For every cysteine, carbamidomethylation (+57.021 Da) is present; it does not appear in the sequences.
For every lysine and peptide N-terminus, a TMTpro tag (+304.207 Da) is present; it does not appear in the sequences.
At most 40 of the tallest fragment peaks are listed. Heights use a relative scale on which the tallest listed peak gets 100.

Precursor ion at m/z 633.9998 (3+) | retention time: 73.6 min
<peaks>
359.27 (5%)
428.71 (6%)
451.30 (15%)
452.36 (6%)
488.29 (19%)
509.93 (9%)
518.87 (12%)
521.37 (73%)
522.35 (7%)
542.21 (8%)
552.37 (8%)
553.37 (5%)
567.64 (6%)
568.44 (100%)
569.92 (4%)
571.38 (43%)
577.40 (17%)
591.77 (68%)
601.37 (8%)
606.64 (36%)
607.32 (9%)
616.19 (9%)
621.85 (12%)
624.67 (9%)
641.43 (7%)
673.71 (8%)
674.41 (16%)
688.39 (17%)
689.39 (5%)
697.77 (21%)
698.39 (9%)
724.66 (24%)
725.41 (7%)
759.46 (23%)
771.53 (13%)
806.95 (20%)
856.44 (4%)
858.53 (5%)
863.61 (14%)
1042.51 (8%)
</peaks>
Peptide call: QM[Oxidation]FEGEVASLEALR
How sure: 90%
Modified residues: oxidation on M2
Calculated monoisotopic mass: 1898.9733 Da
Precursor mass error: +2.3 ppm
Bond coverage: 9 of 13
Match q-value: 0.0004
Source protein: Fructosamine-3-kinase (FN3K, Q9H479)
Protein's organism: Homo sapiens
Residues the ladder does not order: Q1-E4, G5-E6
Ions assigned:
<peaks>
359.27 (5%) y3
428.71 (6%) n/a
451.30 (15%) n/a
452.36 (6%) n/a
488.29 (19%) y4
509.93 (9%) n/a
518.87 (12%) n/a
521.37 (73%) n/a
522.35 (7%) n/a
542.21 (8%) n/a
552.37 (8%) a2
553.37 (5%) n/a
567.64 (6%) n/a
568.44 (100%) n/a
569.92 (4%) n/a
571.38 (43%) b7²⁺
577.40 (17%) n/a
591.77 (68%) n/a
601.37 (8%) y5
606.64 (36%) b8²⁺
607.32 (9%) n/a
616.19 (9%) n/a
621.85 (12%) n/a
624.67 (9%) n/a
641.43 (7%) b9-H2O²⁺
673.71 (8%) n/a
674.41 (16%) n/a
688.39 (17%) y6
689.39 (5%) y6 iso1
697.77 (21%) b10-H2O²⁺
698.39 (9%) n/a
724.66 (24%) n/a
725.41 (7%) y13-H2O²⁺
759.46 (23%) y7
771.53 (13%) b11²⁺
806.95 (20%) b12²⁺
856.44 (4%) b4
858.53 (5%) y8
863.61 (14%) b13²⁺
1042.51 (8%) b6
</peaks>

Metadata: The sample was taken from Homo sapiens. Sample conditions: material: retina (macular punch inferior to fovea); mixed in multiplex: post-mortem interval 12 h and 18 h, 7 donors; fraction: high pH fraction 20% acetonitrile. For digestion, trypsin was used. Data were collected with CID fragmentation on Orbitrap Eclipse. Expect fragment mass errors of up to 0.5 m/z.